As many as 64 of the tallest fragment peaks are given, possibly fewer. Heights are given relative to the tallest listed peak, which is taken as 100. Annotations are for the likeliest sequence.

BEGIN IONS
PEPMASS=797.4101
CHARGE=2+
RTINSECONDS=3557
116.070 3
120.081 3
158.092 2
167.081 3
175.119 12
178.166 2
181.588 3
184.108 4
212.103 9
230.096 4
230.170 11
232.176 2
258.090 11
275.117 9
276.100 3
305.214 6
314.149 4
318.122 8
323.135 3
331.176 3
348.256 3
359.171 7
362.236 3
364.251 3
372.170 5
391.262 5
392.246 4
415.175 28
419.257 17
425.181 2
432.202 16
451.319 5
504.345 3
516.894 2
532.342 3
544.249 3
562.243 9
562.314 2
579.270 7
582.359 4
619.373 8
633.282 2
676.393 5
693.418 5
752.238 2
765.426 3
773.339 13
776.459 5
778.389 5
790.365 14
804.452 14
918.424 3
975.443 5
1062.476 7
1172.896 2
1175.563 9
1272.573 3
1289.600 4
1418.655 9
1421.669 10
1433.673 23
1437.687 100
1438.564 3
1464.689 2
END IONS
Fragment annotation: y1+ +R = 175.119 | y3+ +PC(cam) = 432.202 | y4+ +F = 579.270 | y6+ +PN = 790.365 | y7+ +Q = 918.424 | y8+ +G = 975.443 | y9+ +S = 1062.476 | y10+ +L = 1175.563 | b1+ +(tmtpro)-N = 419.257 | b2+ +L = 532.342 | b3+ +S = 619.373 | b4+ +G = 676.393 | b5+ +Q = 804.452 | y1-NH3+ = 158.092 | y2-NH3+ = 318.122 | y3-NH3+ = 415.175 | y4-NH3+ = 562.243 | y6-NH3+ = 773.339 | a1+ = 391.262 | a2+ = 504.345 | a5+ = 776.459 | internal PNF = 359.171 | F immonium = 120.081 | whole tag = 305.214
Proposed sequence: (tmtpro)-NLSGQPNFPC(cam)R
Conf.: near certain, 99%
Modified residues: a TMTpro tag on the N-terminus and carbamidomethylation on C10 | Calculated mass: 1592.8054 Da | Mass error: +0.2 ppm | Explained intensity: 42% | Bonds covered: 8 of 10 | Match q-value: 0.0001 | Precursor neutral mass: 1592.806 Da | Residues the ladder does not order: P6-N7, P9-C10

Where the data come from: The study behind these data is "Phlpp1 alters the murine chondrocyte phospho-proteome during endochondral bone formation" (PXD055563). Species: Mus musculus. The protein sample was treated with trypsin for digestion. The instrument used was Orbitrap Fusion Lumos.